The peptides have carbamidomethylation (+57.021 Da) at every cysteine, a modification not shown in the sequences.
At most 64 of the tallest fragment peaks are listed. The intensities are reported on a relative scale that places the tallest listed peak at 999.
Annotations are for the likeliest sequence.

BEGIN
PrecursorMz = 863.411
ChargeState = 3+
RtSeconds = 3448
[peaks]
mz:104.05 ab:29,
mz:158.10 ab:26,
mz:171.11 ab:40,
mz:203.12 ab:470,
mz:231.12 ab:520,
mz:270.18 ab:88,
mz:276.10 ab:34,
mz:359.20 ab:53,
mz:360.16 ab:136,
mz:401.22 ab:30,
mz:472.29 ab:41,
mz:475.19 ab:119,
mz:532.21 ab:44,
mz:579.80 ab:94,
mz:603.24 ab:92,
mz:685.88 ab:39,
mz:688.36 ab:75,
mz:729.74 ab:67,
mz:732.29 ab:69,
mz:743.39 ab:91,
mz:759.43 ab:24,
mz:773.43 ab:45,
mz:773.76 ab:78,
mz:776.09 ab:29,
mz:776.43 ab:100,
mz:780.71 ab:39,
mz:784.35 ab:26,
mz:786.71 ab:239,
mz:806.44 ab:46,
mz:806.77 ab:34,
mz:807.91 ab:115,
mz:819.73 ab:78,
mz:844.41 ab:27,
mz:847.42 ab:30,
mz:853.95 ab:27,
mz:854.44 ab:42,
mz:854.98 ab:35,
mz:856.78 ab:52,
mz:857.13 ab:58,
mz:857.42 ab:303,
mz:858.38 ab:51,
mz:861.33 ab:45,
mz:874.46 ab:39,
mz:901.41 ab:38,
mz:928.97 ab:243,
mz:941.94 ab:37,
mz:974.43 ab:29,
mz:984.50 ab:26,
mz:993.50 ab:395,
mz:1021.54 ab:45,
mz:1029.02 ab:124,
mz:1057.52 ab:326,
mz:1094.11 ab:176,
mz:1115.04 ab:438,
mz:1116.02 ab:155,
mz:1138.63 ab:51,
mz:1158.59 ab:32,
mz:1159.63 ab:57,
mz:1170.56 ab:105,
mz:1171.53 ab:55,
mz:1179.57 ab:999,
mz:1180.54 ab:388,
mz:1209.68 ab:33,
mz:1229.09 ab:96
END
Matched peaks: 104.05 [imm(M)]; 203.12 [a2]; 231.12 [b2]; 359.20 [y3]; 360.16 [b3]; 472.29 [y4]; 475.19 [b4]; 532.21 [b5]; 579.80 [y10²⁺]; 603.24 [b6]; 685.88 [y12²⁺]; 688.36 [y6]; 732.29 [b7]; 743.39 [y13²⁺]; 784.35 [b14²⁺]; 786.71 [y21³⁺]; 807.91 [y14²⁺]; 819.73 [y22³⁺]; 857.42 [prec-H2O³⁺]; 861.33 [b8]; 874.46 [y8]; 901.41 [b16²⁺]; 928.97 [y16²⁺]; 941.94 [b17-H2O²⁺]; 974.43 [b9]; 984.50 [y17-H2O²⁺]; 993.50 [y17²⁺]; 1021.54 [y9]; 1029.02 [y18²⁺]; 1057.52 [y19²⁺]; 1115.04 [y20²⁺]; 1158.59 [y10]; 1170.56 [y21-H2O²⁺]; 1179.57 [y21²⁺]; 1229.09 [y22²⁺]
Candidate: MVEDGAEELEDLVHFSVSELPSR
Estimated confidence: near certain
Chemical formula: C111H174N28O41S
Monoisotopic mass: 2587.2112 Da
Share of listed intensity explained: 75%
Bond coverage: 18 of 22
Stretches of unproven order: L12-V13, S18-E19, P21-R23

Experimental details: Sample details: run type: standard. Fragmentation | HCD. Source: synthetic peptides.